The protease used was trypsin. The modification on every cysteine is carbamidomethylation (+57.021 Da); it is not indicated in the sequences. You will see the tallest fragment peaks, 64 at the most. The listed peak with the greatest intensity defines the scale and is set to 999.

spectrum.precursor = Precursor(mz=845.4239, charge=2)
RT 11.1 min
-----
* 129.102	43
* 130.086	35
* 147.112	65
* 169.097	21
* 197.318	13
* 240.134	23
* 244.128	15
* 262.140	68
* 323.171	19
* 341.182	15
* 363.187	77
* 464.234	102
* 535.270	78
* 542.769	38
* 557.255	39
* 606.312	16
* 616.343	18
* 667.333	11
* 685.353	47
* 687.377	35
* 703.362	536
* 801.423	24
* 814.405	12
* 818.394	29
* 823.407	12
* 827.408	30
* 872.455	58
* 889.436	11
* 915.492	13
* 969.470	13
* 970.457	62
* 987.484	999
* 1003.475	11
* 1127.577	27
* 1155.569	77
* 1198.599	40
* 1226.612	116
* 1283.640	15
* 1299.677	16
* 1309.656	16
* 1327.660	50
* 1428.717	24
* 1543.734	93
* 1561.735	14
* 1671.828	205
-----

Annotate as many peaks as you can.
mz,ion
129.10,y1-H2O
130.09,y1-NH3
147.11,y1
169.10,internal PA
240.13,internal PAA
244.13,y2-H2O
262.14,y2
341.18,internal PAAT
363.19,y3
464.23,y4
535.27,y5
542.77,b11²⁺
557.26,internal PAATTD
606.31,y6
616.34,b6
685.35,y7-H2O
687.38,b7
703.36,y7
801.42,b8
818.39,y8
872.46,b9
889.44,y9
969.47,b10-H2O
970.46,b10-NH3
987.48,b10
1003.48,y10
1127.58,a12
1155.57,b12
1226.61,b13
1309.66,b14-H2O
1327.66,b14
1428.72,b15
1543.73,b16

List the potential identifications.
RLSTSAANADPAATTDK
Estimated probability: 99%

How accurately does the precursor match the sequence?
Compared with the calculated m/z (845.4237), the error amounts to +0.2 ppm.

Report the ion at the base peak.
The annotation at m/z 987.484 is b10, which stands for the first 10 residues (RLSTSAANAD), charge 1+.